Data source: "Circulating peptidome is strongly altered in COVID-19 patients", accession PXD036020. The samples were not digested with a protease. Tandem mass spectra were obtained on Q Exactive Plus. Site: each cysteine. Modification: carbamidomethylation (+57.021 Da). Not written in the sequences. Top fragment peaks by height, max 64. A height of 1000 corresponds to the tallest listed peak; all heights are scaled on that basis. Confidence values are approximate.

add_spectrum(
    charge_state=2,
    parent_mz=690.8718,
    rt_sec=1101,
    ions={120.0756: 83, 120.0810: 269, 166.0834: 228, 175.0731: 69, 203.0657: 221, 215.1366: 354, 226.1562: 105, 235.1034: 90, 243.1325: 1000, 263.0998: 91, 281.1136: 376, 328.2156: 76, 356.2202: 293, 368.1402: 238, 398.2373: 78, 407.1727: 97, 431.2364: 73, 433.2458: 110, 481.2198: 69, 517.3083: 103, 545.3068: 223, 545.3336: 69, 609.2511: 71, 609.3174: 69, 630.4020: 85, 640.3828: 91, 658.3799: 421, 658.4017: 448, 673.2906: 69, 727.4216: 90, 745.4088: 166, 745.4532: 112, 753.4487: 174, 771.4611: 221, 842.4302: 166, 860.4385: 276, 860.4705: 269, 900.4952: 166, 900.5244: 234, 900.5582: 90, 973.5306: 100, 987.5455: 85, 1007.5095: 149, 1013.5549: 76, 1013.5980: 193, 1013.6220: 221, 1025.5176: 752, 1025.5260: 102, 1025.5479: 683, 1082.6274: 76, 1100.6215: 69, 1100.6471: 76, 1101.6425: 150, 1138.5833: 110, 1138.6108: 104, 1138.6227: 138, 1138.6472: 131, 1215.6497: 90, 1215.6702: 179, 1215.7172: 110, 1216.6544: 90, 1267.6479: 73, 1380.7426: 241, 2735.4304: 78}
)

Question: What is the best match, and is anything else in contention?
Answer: {"LEIPKTAFISDF": "near certain"}

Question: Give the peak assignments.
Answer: 120.0810 is imm. F; 166.0834 is y1; 215.1366 is a2; 243.1325 is b2; 263.0998 is y2-H2O; 281.1136 is y2; 356.2202 is b3; 368.1402 is y3; 398.2373 is int(PKTA); 433.2458 is int(TAFI); 481.2198 is y4; 545.3068 is int(PKTAF); 753.4487 is b7; 900.5244 is b8; 1007.5095 is y9-H2O; 1013.5980 is b9; 1025.5260 is y9; 1082.6274 is b10-H2O; 1100.6471 is b10; 1138.6108 is y10; 1215.6702 is b11; 1267.6479 is y11; 1380.7426 is p

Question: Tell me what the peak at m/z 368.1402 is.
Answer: m/z 368.1402, ion y3, the last 3 residues (SDF), charge 1+.

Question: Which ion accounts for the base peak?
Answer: What appears at m/z 243.1325 is b2, namely the first 2 residues (LE), charge 1+.